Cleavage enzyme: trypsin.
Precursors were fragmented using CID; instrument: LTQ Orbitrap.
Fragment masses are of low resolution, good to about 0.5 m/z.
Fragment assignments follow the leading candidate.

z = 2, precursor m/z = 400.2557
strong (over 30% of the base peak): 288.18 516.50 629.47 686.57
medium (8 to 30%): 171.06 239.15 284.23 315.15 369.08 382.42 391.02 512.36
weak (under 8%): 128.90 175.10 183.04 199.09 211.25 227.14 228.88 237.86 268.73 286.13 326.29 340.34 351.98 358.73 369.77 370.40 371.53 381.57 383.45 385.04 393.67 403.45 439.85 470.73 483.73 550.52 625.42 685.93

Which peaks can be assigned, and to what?
y1 +R (175.10), y2 +L (288.18), y3 +D (403.45), y4 +I (516.50), y5 +L (629.47), y5++ (315.15), y6 +G (686.57), b2 +LG (171.06), b3 +L (284.23), b5 +ID (512.36), b6 +L (625.42), parent-H2O++ (391.02)

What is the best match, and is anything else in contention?
LGLIDLR, 0.99

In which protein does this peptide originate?
ABC transporter ATP-binding protein (lptB_1, A0A1F2PGZ7, Acetobacterium wieringae), residues 148 to 154.

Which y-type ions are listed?
y1, y2, y3, y4, y5 and y6.

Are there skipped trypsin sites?
Count: 0.

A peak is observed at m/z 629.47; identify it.
Peak m/z 629.47 -> y5: the last 5 residues (LIDLR), charge 1+.